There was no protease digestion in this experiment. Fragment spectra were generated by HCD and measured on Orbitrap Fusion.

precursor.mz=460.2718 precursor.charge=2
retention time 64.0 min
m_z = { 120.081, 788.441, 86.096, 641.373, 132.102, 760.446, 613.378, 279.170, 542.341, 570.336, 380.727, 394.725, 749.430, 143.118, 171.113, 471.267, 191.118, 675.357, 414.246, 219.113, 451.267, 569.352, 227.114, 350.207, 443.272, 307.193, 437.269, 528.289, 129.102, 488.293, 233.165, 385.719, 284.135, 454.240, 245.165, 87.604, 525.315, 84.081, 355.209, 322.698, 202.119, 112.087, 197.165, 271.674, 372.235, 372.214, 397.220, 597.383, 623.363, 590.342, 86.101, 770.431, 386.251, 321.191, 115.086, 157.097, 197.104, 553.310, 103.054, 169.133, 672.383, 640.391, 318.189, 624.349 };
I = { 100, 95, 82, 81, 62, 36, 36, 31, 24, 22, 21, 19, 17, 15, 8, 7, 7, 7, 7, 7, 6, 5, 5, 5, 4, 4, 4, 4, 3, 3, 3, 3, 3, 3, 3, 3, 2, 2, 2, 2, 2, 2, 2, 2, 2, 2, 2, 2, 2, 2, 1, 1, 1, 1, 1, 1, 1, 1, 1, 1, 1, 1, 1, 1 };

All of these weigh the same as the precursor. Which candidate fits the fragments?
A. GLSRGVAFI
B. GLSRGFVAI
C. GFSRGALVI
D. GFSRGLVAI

GLSRGVAFI, listed as A. b and y ions with a match: 12 for A, 7 for B, 3 for C and 3 for D.

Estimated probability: 99%
Peak annotations: imm(L/I) at 86.096, imm(R-NH3) at 112.087, imm(F) at 120.081, int(GV-CO) at 129.102, y1 at 132.102, a2 at 143.118, int(GV) at 157.097, b2 at 171.113, int(AF-CO) at 191.118, int(AF) at 219.113, y2 at 279.170, b7++ at 321.191, y3 at 350.207, b8-H2O++ at 385.719, a4 at 386.251, b8++ at 394.725, b4-NH3 at 397.220, b4 at 414.246, a5 at 443.272, precursor-H2O++ at 451.267, b5-NH3 at 454.240, b5 at 471.267, a6 at 542.341, b6-NH3 at 553.310, b6 at 570.336, a7 at 613.378, b7-H2O at 623.363, b7-NH3 at 624.349, b7 at 641.373, y7 at 749.430, a8 at 760.446, b8-H2O at 770.431, b8 at 788.441